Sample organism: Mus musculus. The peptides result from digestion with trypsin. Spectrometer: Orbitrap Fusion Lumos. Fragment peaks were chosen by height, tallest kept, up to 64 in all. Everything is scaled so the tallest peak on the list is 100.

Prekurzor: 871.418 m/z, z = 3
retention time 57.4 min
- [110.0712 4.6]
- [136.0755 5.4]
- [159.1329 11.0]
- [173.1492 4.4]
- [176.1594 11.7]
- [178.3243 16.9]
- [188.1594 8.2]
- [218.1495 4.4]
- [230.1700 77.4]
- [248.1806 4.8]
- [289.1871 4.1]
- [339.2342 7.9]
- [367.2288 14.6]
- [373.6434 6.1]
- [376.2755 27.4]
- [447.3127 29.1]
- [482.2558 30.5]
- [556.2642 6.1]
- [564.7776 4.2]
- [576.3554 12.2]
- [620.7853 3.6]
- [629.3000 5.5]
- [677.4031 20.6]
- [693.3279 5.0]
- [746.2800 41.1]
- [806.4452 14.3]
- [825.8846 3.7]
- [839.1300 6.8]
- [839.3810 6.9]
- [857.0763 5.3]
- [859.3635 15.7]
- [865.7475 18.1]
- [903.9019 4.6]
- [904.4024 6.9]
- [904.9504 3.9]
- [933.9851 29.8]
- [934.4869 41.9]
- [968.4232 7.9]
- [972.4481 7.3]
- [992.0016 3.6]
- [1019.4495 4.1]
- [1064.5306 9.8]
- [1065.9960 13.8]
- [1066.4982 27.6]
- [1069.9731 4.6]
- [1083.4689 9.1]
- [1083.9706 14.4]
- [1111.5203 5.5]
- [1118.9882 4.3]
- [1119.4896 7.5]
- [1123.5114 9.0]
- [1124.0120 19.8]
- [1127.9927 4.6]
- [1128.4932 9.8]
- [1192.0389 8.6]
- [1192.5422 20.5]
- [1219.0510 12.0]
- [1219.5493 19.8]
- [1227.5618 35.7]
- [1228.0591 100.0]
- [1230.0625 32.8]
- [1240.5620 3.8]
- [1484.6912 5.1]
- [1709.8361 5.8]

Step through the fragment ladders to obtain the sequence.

With a charge of 3+, the precursor at m/z 871.418 amounts to 2611.232 Da as a neutral molecule.

Take water plus a proton (19.018) as the start and read the y series from the C-terminus:
y1 376.2755: +357.2577 = K(+229.16)
y2 447.3127: +71.0372 = A
y3 576.3554: +129.0427 = E
y4 677.4031: +101.0477 = T
y5 806.4452: +129.0421 = E
y7 1064.5306: +258.0854 = maybe E + E
y? 1484.6912: +420.1606 = an unread stretch
What is left from the last y ion to MH+: 1127.55 = an unread stretch

b ions: N-terminus first, starting mass one proton (1.007):
b1 367.2288: +366.2215 = H with the terminal +229.16
b2 482.2558: +115.0270 = D
b4 746.2800: +264.0242 = a gap that could be C(+45.99) + D
b5 859.3635: +113.0835 = L/I
b6 972.4481: +113.0846 = L/I

b 972.4481 plus y 1484.6912 differs from the neutral mass plus two protons by 156.11 = R

These steps get as far as [TMT6plex]-HD{264.0242}LLR{420.1606}{258.0854}ETEAK[TMT6plex], leaving the gaps open. L stands for leucine or isoleucine, which have the same mass.

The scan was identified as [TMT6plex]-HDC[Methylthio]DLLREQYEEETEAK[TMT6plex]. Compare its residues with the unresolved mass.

- C[Methylthio]D: calculated 264.024, observed 264.0242
- EQY: calculated 420.164, observed 420.1606
- EE: calculated 258.085, observed 258.0854
Whole peptide: calculated 2611.230 Da, measured 2611.232.

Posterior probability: 99%
Labelled peaks:
110.0712: immonium H
136.0755: immonium Y
230.1700: cleaved tag
339.2342: a1+
367.2288: b1+
373.6434: b4++
376.2755: y1+
447.3127: y2+
482.2558: b2+
556.2642: b7-NH3++
564.7776: b7++
576.3554: y3+
620.7853: b8-NH3++
629.3000: b8++
677.4031: y4+
693.3279: b9++
746.2800: b4+
806.4452: y5+
839.3810: b11++
859.3635: b5+
865.7475: precursor-NH3+++
903.9019: b12++
904.4024: b12++ 13C
933.9851: y13++
934.4869: y13++ 13C
968.4232: b13++
972.4481: b6+
1064.5306: y7+
1065.9960: y15++
1066.4982: y15++ 13C
1083.4689: b15++
1083.9706: b15++ 13C
1111.5203: b7-NH3+
1118.9882: b16++
1119.4896: b16++ 13C
1123.5114: y16++
1124.0120: y16++ 13C
1240.5620: b8-NH3+
1484.6912: y10+